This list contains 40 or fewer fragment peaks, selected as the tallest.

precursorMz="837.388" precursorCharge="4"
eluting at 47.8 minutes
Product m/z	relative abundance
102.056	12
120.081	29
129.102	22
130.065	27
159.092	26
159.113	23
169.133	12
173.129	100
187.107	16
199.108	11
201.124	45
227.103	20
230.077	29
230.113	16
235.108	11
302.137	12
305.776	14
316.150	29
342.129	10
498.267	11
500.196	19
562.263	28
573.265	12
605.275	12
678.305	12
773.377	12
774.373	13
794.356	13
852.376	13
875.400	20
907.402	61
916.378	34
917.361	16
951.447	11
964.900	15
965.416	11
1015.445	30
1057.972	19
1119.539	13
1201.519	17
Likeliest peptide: SLDFNTLVDNISVDPETGDLWVGC[+57.0215]HPNGM[+15.9949]K
Confidence: 0.90
Modifications: carbamidomethylation on C24 and oxidation on M29 | Elemental formula: C144H220N38O50S2 | Monoisotopic mass: 3345.5282 Da | Intensity explained: 86% | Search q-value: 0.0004 | Protein's organism: Homo sapiens | Observed mass: 3345.523 Da
Fragment matches: y5 (562.26) | y8 (916.38) | y9 (1015.45) | y10 (1201.52) | y14++ (794.36) | y16++ (907.40) | y16+++ (605.28) | y17++ (964.90) | y19++ (1057.97) | b2 (201.12) | b3 (316.15) | b6 (678.31) | b10 (1119.54) | y1-H2O (129.10) | y5-CH4SO (498.27) | y8-CH4SO (852.38) | y9-CH4SO (951.45) | y16-CH4SO++ (875.40) | b7-H2O (773.38) | b7-NH3 (774.37) | a2 (173.13) | int. SV-CO (159.11) | int. SV (187.11) | int. PE-CO (199.11) | int. PE (227.10) | int. DN (230.08) | int. SVD (302.14) | int. DPE (342.13) | int. PETGD (500.20) | immonium E (102.06) | immonium F (120.08) | immonium W (159.09)

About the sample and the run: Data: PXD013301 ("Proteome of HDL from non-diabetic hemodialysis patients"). Taxon: Homo sapiens. For digestion, trypsin was used. The mass spectrometer was Q Exactive.